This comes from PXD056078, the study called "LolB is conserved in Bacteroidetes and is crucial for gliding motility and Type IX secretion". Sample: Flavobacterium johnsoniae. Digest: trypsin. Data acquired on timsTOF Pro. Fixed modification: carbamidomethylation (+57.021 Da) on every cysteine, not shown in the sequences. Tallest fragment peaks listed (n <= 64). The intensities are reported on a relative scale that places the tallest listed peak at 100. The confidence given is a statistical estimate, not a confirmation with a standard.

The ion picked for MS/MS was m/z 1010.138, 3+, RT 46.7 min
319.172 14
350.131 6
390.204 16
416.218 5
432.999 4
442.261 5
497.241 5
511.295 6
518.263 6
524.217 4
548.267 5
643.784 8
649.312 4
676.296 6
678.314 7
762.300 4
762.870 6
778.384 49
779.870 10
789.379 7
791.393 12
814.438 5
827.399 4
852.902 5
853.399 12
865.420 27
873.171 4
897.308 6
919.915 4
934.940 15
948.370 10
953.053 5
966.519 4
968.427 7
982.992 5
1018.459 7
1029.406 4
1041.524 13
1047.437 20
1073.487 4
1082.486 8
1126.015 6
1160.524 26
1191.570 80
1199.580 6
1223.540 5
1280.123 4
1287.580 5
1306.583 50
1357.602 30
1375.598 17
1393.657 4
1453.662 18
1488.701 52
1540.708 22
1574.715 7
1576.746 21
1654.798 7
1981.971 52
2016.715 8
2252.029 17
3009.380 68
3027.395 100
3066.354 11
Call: NQFQDEDAVIGSAISFDPTQSPYQAGSR (near certain)
Modified residues: none; Molecular formula: C130H194N36O48; Monoisotopic mass: 3027.3846 Da; Matched intensity: 54%; Bonds covered: 16 of 27; Taxon: Flavobacterium johnsoniae; Precursor neutral mass: 3027.392 Da
Annotation:
mz,ion
319.172,y3
390.204,y4
497.241,y9^2+
518.263,y5
762.300,b6
778.384,y7
827.399,y15^2+
865.420,y8
934.940,y18^2+
948.370,b8
1047.437,b9
1160.524,b10
1191.570,y11
1306.583,y12
1357.602,b13-H2O
1375.598,b13
1393.657,y26^2+
1453.662,y13
1488.701,b14
1540.708,y14
1981.971,y19